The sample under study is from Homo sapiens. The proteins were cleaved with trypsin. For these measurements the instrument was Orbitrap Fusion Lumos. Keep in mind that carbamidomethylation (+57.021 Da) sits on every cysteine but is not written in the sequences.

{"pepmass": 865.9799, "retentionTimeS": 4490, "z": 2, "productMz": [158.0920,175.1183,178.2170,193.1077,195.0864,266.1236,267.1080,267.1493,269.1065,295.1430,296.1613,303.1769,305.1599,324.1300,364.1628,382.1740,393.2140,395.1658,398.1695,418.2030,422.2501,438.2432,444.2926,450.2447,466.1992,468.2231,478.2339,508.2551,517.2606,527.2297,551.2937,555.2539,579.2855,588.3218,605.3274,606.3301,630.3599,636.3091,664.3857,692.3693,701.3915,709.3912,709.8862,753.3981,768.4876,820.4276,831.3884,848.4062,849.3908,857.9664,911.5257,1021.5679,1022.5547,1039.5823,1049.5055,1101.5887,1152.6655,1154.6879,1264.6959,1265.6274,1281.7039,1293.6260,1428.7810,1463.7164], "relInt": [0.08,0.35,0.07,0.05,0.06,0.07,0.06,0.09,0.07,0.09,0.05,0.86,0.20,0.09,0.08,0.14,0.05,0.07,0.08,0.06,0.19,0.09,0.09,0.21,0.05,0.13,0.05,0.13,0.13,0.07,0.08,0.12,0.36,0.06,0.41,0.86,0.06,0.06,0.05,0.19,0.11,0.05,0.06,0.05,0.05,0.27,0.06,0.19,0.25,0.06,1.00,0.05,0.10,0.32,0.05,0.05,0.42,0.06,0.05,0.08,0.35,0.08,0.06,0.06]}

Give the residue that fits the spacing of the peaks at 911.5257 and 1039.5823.
The separation is 128.0566, consistent with glutamine (Q) at residue mass 128.0586.

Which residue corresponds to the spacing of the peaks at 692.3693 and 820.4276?
Delta = 128.0583; match: glutamine (Q) (residue mass 128.0586).

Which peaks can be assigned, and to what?
175.1183 y1, 303.1769 y2, 418.2030 y3, 630.3599 y5, 701.3915 y6, 911.5257 y8, 1039.5823 y9, 1152.6655 y10, 1281.7039 y11, 709.8862 y12++, 450.2447 b5, 579.2855 b6, 692.3693 b7, 820.4276 b8, 1101.5887 b11, 1428.7810 b14, 158.0920 y1-NH3, 1021.5679 y9-H2O, 1022.5547 y9-NH3, 1264.6959 y11-NH3, 422.2501 a5, 551.2937 a6, 195.0864 int. GH, 266.1236 int. AGH, 267.1080 int. HE, 324.1300 int. GHE, 395.1658 int. AGHE

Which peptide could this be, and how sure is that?
  LAAGHELQPLAIVDQR, very high

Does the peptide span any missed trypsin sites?
Zero missed sites.

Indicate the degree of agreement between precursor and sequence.
Using the theoretical m/z of 865.9810, one obtains an error of -1.3 ppm.

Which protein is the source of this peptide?
Gap junction alpha-1 protein (GJA1, P17302), residues 347 to 362.